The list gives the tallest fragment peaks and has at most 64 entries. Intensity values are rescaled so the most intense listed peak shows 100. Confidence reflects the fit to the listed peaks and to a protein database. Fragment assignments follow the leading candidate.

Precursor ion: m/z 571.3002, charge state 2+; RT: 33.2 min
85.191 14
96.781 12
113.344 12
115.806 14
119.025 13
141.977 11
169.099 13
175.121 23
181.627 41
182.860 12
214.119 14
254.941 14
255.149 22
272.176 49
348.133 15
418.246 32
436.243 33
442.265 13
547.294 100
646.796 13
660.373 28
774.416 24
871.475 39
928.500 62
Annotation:
ion	m/z
y1 +R	175.121
y4 +TAA	418.246
y5 +E	547.294
y6 +I	660.373
y7 +N	774.416
y8 +P	871.475
y8²⁺	436.243
y9 +G	928.500
b2 +VN	214.119
Candidate: VNGPNIETAAR [0.99]
Error: -2.5 ppm; Share of listed intensity explained: 57%; Backbone bonds with an ion: 7 of 10; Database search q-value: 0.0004; Neutral mass: 1140.586 Da; Order not fixed by the main ion series: V1-N2, T8-A10

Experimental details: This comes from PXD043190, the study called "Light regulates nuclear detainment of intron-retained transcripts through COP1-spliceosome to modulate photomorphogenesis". The sample was obtained from Arabidopsis thaliana. Experimental condition: genotype: DCS2 overexpression (YFP tag); treatment: immunoprecipitation bait DCS2 (YFP tag). Digestion: trypsin. The measurements used Orbitrap Fusion as the mass spectrometer and HCD for fragmentation.